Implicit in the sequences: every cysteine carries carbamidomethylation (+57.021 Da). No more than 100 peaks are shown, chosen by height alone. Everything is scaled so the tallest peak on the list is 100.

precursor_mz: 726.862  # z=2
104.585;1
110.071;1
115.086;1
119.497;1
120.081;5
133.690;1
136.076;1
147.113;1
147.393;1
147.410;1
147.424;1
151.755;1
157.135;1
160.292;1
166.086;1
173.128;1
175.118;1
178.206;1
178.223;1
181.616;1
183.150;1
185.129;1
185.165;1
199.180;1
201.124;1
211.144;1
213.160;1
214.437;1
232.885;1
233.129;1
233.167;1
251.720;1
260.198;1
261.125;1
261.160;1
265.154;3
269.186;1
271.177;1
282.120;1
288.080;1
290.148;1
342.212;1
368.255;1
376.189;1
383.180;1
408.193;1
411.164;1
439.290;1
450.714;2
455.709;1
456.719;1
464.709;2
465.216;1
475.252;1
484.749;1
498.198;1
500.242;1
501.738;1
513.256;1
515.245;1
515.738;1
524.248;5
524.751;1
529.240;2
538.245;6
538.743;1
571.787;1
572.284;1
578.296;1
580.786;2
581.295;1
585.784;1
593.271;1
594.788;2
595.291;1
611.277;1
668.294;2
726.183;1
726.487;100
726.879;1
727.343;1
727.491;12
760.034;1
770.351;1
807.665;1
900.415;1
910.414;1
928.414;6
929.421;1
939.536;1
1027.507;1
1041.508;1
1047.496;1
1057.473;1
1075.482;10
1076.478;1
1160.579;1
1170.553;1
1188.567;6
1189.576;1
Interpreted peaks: [(166.086, "y1 +F"), (265.154, "y2 +V"), (282.120, "b3 +GSH"), (411.164, "b4 +E"), (498.198, "b5 +S"), (611.277, "b6 +L"), (668.294, "b7 +G"), (383.180, "b8++ +P"), (928.414, "b9 +Y"), (464.709, "b9++"), (1075.482, "b10 +F"), (538.245, "b10++"), (1188.567, "b11 +L"), (594.788, "b11++"), (593.271, "b6-H2O"), (455.709, "b9-H2O++"), (1057.473, "b10-H2O"), (529.240, "b10-H2O++"), (1170.553, "b11-H2O"), (585.784, "b11-H2O++"), (900.415, "a9"), (1047.496, "a10"), (1160.579, "a11"), (173.128, "int SL-CO"), (185.165, "int LV-CO"), (201.124, "int SL"), (213.160, "int LV"), (233.129, "int PY-CO"), (233.167, "int FL-CO"), (261.125, "int PY"), (261.160, "int FL"), (408.193, "int PYF"), (465.216, "int GPYF"), (110.071, "imm. H"), (120.081, "imm. F"), (136.076, "imm. Y"), (538.743, "b10++ 13C"), (595.291, "b11++ 13C"), (929.421, "b9 13C"), (1076.478, "b10 13C"), (1189.576, "b11 13C")]
Peptide: GSHESLGPYFLVF
P(correct): 99%
Chemical formula: C70H97N15O19
Calculated mass: 1451.7085 Da
Measured neutral mass: 1451.709 Da
Order not shown by the fragments: G1-H3

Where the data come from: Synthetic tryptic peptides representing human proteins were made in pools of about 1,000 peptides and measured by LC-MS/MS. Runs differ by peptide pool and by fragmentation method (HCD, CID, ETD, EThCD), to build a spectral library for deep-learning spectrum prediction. The sample: run type: standard; material: synthetic tryptic peptide pool. The mass spectrometer used was Orbitrap Fusion ETD, with HCD as the fragmentation method. The peptides are synthetic standards.